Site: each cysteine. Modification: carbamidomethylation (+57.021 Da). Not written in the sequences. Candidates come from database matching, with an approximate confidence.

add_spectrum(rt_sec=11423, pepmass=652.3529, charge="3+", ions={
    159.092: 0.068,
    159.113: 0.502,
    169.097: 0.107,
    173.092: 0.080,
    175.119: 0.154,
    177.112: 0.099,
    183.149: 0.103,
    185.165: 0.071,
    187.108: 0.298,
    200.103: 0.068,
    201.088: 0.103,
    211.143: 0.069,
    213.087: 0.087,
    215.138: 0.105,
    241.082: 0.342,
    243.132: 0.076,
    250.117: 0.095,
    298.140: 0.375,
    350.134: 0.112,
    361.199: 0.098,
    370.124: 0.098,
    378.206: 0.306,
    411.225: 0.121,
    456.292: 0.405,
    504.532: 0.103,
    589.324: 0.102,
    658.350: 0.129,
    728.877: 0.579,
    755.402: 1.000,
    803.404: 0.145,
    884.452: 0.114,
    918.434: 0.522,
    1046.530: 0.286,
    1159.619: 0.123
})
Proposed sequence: SVFSDLPLVIEPSDLAPR
Reliability: probable
Mods: none; Calculated mass: 1954.0411 Da; Precursor mass error: -2.2 ppm; Intensity explained: 49%; Cleavages seen: 6 of 17; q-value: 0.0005; Protein: Thiosulfate sulfurtransferase (rhdA, Q9HUK9); Position in protein: 2-19; Species: Pseudomonas aeruginosa; Order not fixed by the main ion series: S1-V2, F3-I10, S13-D14, L15-P17
Fragment matches: 159.11 a(2) | 169.10 b(2)-H2O | 175.12 y(1) | 183.15 internal LP-CO | 187.11 b(2) | 211.14 internal LP | 215.14 internal IE-CO | 243.13 internal IE | 350.13 internal FSD | 378.21 y(7)++ | 456.29 y(4) | 658.35 y(6) | 755.40 y(7) | 884.45 y(8)

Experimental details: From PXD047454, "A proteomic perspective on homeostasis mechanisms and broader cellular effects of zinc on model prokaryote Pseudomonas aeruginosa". The biological material was derived from Pseudomonas aeruginosa PAO1. Sample details: material: cells; medium: M9 minimal medium; time: 16 h (mid-log phase). Proteolytic enzyme: trypsin. The peptides were measured on Q Exactive.